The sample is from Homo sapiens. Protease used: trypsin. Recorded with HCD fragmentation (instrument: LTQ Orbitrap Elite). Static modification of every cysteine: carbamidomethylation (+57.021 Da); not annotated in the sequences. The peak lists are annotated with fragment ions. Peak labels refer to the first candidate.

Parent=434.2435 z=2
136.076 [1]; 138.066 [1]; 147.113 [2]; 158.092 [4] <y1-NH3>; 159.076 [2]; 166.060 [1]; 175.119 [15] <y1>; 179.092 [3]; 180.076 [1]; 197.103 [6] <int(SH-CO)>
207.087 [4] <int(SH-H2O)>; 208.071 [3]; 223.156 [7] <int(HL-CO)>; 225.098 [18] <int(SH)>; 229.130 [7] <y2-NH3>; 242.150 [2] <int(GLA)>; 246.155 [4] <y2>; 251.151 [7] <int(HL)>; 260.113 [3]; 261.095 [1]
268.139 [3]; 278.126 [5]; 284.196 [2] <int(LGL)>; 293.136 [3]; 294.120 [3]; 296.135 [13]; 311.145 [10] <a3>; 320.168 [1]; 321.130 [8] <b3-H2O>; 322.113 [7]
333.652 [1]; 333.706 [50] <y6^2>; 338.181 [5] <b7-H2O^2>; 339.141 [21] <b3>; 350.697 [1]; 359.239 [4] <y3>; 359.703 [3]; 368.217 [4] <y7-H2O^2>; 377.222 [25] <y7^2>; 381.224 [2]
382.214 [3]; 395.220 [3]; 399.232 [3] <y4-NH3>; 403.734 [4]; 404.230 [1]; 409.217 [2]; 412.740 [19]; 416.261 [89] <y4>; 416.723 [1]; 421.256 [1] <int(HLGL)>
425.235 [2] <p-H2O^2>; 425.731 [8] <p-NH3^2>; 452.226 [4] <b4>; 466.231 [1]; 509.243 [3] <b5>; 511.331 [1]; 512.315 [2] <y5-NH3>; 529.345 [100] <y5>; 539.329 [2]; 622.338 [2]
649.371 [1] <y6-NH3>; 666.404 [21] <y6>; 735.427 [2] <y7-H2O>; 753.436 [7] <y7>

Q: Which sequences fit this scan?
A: [+43.0058]-ASHLGLAR
Probability: 0.90

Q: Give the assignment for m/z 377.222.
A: Identity of m/z 377.222: y7^2 - the last 7 residues (SHLGLAR), charge 2+.

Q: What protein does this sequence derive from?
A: Complement C3 (C3, P01024), residues 741 to 748.

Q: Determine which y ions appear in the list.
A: y1, y2, y3, y4, y5, y6 and y7.